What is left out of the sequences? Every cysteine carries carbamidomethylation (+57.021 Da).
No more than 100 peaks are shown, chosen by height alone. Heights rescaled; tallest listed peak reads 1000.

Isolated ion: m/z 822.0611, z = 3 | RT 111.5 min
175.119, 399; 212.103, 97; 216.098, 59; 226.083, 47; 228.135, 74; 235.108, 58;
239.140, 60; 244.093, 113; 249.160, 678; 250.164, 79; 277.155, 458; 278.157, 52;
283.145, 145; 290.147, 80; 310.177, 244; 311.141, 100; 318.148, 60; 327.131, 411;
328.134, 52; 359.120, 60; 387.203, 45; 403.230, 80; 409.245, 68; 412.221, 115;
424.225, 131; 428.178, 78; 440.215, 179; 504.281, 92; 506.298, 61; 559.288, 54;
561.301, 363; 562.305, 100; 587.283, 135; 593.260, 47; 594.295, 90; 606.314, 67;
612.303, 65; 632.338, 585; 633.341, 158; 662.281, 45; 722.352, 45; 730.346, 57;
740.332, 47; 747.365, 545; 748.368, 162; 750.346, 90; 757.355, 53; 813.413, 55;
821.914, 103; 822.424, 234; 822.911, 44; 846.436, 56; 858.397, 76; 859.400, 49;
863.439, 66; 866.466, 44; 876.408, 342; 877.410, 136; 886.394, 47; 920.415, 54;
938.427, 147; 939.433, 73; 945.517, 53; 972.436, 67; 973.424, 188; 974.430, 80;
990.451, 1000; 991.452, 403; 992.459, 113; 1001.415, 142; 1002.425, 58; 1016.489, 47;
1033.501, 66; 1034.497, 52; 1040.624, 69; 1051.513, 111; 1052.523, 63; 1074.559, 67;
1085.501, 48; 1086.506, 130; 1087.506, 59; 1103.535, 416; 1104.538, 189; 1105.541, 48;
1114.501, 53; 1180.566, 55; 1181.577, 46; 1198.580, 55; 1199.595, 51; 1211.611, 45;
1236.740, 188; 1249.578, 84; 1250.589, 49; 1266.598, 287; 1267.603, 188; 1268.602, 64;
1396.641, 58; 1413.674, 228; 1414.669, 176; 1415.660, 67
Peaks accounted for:
mz,ion
175.119,y1
290.147,y2
403.230,y3
504.281,y4
561.301,y5
632.338,y6
747.365,y7
876.408,y8
990.451,y9
1103.535,y10
1266.598,y11
1413.674,y12
277.155,b2
424.225,b3
612.303,b5
938.427,b8
1051.513,b9
1198.580,b10
858.397,y8-H2O
972.436,y9-H2O
973.424,y9-NH3
1086.506,y10-NH3
1249.578,y11-NH3
1396.641,y12-NH3
1085.501,y19-H2O++
594.295,b5-H2O
920.415,b8-H2O
1033.501,b9-H2O
1180.566,b10-H2O
249.160,a2
212.103,int PN
216.098,int NE-CO
226.083,int NE-H2O
228.135,int IN
235.108,int FS
244.093,int NE
283.145,int YF-CO
311.141,int YF
327.131,int PND
359.120,int NED
428.178,int TPND
440.215,int PNDI
587.283,int PNDIF
750.346,int PNDIFY
250.164,a2 M+1
278.157,b2 M+1
328.134,int PND M+1
562.305,y5 M+1
633.341,y6 M+1
748.368,y7 M+1
859.400,y8-H2O M+1
877.410,y8 M+1
939.433,b8 M+1
974.430,y9-NH3 M+1
991.452,y9 M+1
992.459,y9 M+2
1034.497,b9-H2O M+1
1052.523,b9 M+1
1087.506,y10-NH3 M+1
1104.538,y10 M+1
1105.541,y10 M+2
1181.577,b10-H2O M+1
1250.589,y11-NH3 M+1
1267.603,y11 M+1
1268.602,y11 M+2
1414.669,y12 M+1
1415.660,y12 M+2
Assignment: LYFSTPNDIFYINEDAGTLDR
How sure: confident
Formula: C112H162N26O37 | Calculated monoisotopic mass: 2463.1594 Da | Matched intensity: 82% | Bond coverage: 16 of 20 | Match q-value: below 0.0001 | Protein's organism: Bombyx mori | Measured neutral mass: 2463.161 Da | Residues the ladder does not order: L1-Y2, S4-T5, P6-D8

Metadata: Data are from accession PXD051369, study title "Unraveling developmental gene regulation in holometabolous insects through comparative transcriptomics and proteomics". The sample was obtained from Bombyx mori. Cryo-milled whole animals lysed in LDS/DTT, short NuPAGE gel run, in-gel trypsin digestion, C18 StageTips; 50 cm C18 nanoLC, Orbitrap Exploris 480, positive mode, top-20 DDA; MaxQuant LFQ. Conditions of this sample: material: whole animal; time: pupa, day 3 post-pupation; stage: pupa. enzyme=trypsin. Data were collected with HCD fragmentation on Orbitrap Exploris 480.